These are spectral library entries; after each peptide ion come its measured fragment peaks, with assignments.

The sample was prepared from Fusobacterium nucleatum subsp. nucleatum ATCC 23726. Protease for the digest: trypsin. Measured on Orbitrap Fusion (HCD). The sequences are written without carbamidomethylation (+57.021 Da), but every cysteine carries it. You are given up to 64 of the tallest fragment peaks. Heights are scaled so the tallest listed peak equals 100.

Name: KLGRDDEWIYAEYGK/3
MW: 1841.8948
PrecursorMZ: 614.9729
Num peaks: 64
147.113 27 y1
149.173 6
157.134 13
159.092 25 imm W
175.119 18
185.129 6
186.124 12 y2-H2O
187.145 6
199.181 23
201.087 6
204.135 32 y2
207.113 12
215.139 8
227.176 23
235.108 16
243.135 7
276.102 12
317.219 8
364.151 21 int(YAE)
367.199 38 y3
402.247 100
405.210 6
446.263 7
478.234 14 y4-H2O
486.750 27
496.242 13 y4
499.263 6
500.748 10 b8^2+
517.274 35
543.291 9
554.295 6
557.273 8
561.289 6
567.279 23 y5
596.317 26
597.307 18
646.342 7
649.280 8
680.363 10
685.364 9 b6
686.312 6
730.343 41 y6
759.307 5
778.324 22
797.381 11 b7-NH3
814.408 20 b7
835.409 6
840.395 19 b14-NH3^2+
843.424 11 y7
844.411 6
857.909 7 y14^2+
858.415 9 y14^2+ isotope
872.393 13
891.408 28
953.478 9
971.518 6
972.496 10 a8
983.462 8 b8-NH3
985.476 7
1000.487 19 b8
1004.492 24
1046.537 6
1085.578 5
1117.584 6
Confidence in the match: high, 99%

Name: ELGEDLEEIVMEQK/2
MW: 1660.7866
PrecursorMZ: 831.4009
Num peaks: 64
141.066 6
147.113 15 y1
159.077 6 int(GE-CO)
170.045 6
173.448 6
185.165 9
187.072 45 int(GE)
197.129 33
201.124 12 int(DL-CO)
213.160 9
215.139 100 a2
225.124 37 b2-H2O
229.119 8 int(DL)
240.135 13
243.134 26 b2
245.077 11 int(ED)
249.160 7
254.150 8
257.161 16 y2-H2O
258.145 32 y2-NH3
259.093 12 int(EE)
261.091 12 int(ME)
261.157 8
275.172 27 y2
284.088 25 int(GED-H2O)
300.156 9 b3
302.099 52 int(GED)
342.203 10
354.167 6 int(LEE-H2O)
358.162 12 int(EDL)
360.160 7 int(VME)
369.178 11
372.177 20 int(LEE)
373.174 11
386.204 34 y3-H2O
389.150 8 int(MEQ)
404.215 18 y3
411.188 10 b4-H2O
415.183 11 int(LGED)
458.262 11
471.246 8 int(EEIV)
486.258 8
487.205 15 int(EDLE)
508.205 12
526.216 31 b5-H2O
535.256 60 y4
544.226 7 b5
593.303 6
600.289 7
634.324 42 y5
639.299 7 b6-H2O
673.269 9
699.358 7
747.409 21 y6
768.343 7 b7-H2O
786.354 9 b7
864.459 9
876.451 25 y7
977.544 7
1005.494 32 y8
1118.578 13 y9
1178.658 29
1233.607 13 y10
1419.671 12 y12
Confidence in the match: high, 99%

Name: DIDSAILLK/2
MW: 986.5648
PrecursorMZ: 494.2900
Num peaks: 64
104.053 19
110.071 3
120.081 18
129.102 15 y1-H2O
130.087 9 y1-NH3
136.076 4
141.102 6
147.113 19 y1
156.102 8
183.113 6
184.097 2
185.056 2
185.165 3
199.181 3
201.070 8
201.124 100 a2
203.066 2
207.113 3
217.098 2
227.176 3
228.171 2
229.065 4
229.119 7 b2
234.124 4
235.108 6
242.187 2 y2-H2O
245.093 2
245.129 3
246.091 7
246.182 16
256.093 13 int(DSA-H2O)
260.198 11 y2
262.119 4
263.103 3
272.161 6 int(SAI)
274.104 16 int(DSA)
298.213 2 int(AIL)
310.115 2
310.177 1
331.141 2
332.125 2
350.135 9
359.193 6
361.209 4
369.178 4
373.282 10 y3
385.246 3 int(SAIL)
387.188 22 int(IDSA)
464.251 2
472.277 2
482.262 3
486.366 3 y4
497.204 5
500.273 9
504.319 4
508.277 4
557.403 2 y5
595.309 6
644.435 5 y6
652.354 3
742.378 5
759.462 13 y7
839.394 2
856.420 3
Confidence in the match: high, 99%